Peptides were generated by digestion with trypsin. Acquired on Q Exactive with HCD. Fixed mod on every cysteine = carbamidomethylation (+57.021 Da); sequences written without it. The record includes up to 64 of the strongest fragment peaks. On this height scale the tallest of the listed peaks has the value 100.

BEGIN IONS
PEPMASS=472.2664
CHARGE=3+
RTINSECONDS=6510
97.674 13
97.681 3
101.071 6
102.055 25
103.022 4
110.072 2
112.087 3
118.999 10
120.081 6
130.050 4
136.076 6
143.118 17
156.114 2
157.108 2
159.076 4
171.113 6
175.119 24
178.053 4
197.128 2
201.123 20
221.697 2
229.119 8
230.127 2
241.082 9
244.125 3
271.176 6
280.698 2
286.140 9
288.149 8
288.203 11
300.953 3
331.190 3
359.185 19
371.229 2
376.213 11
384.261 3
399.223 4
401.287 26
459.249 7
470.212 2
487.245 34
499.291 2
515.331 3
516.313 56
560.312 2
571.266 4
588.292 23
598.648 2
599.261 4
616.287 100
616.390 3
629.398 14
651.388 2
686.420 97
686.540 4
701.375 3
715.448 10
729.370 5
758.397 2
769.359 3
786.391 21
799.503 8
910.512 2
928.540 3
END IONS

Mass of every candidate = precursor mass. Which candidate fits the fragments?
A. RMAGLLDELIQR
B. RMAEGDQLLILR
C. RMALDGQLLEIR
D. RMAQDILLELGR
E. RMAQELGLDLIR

The answer is E.

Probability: 99%
Ions assigned: immonium Q at 101.07, immonium E at 102.06, immonium R-NH3 at 112.09, int(LG-CO) at 143.12, y1-H2O at 157.11, int(LG) at 171.11, y1 at 175.12, int(LD-CO) at 201.12, int(LD) at 229.12, b4++ at 244.13, y2-NH3 at 271.18, int(GLD) at 286.14, b2 at 288.15, y2 at 288.20, a3 at 331.19, b3 at 359.19, y3-NH3 at 384.26, int(LGLD) at 399.22, y3 at 401.29, a4 at 459.25, b4-NH3 at 470.21, b4 at 487.25, y4-NH3 at 499.29, y4 at 516.31, a5 at 588.29, b5-NH3 at 599.26, b5 at 616.29, y5 at 629.40, y6 at 686.42, a6 at 701.38, b6 at 729.37, a7 at 758.40, b7-NH3 at 769.36, b7 at 786.39, y7 at 799.50, y8 at 928.54